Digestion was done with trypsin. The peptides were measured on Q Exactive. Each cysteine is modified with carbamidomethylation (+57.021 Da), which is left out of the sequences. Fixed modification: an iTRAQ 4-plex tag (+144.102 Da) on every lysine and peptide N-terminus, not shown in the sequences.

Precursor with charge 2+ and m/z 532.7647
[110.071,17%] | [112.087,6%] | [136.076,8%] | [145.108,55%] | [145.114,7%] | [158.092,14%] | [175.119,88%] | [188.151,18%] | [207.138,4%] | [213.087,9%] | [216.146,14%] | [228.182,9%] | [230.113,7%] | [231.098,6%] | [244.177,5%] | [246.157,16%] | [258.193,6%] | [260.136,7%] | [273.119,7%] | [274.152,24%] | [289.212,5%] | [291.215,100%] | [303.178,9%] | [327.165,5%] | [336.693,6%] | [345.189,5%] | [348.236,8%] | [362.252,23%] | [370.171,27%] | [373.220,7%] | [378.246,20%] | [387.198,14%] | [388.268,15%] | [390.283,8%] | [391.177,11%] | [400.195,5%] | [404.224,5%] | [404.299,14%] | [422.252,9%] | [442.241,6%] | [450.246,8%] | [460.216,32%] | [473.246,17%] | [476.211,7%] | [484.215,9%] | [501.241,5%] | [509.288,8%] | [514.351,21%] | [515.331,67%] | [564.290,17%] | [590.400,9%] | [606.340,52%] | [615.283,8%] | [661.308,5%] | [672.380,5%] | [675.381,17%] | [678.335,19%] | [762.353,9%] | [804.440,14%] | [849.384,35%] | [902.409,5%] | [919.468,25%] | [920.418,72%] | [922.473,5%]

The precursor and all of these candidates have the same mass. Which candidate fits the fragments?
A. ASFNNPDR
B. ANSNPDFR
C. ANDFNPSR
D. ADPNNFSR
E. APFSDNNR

Result: A, ASFNNPDR. Match counts for b and y ions: 11 for A, 3 for B, 4 for C, 3 for D and 3 for E.

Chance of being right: 0.99
Peak annotations:
imm. R-NH3: 112.087
cleaved tag: 145.108
y1-NH3: 158.092
y1: 175.119
a1: 188.151
b1: 216.146
y2-NH3: 273.119
b2: 303.178
y3-NH3: 370.171
y3: 387.198
a3: 422.252
b3: 450.246
y4-NH3: 484.215
y4: 501.241
b4: 564.290
y5: 615.283
b5-NH3: 661.308
b5: 678.335
y6: 762.353
y7: 849.384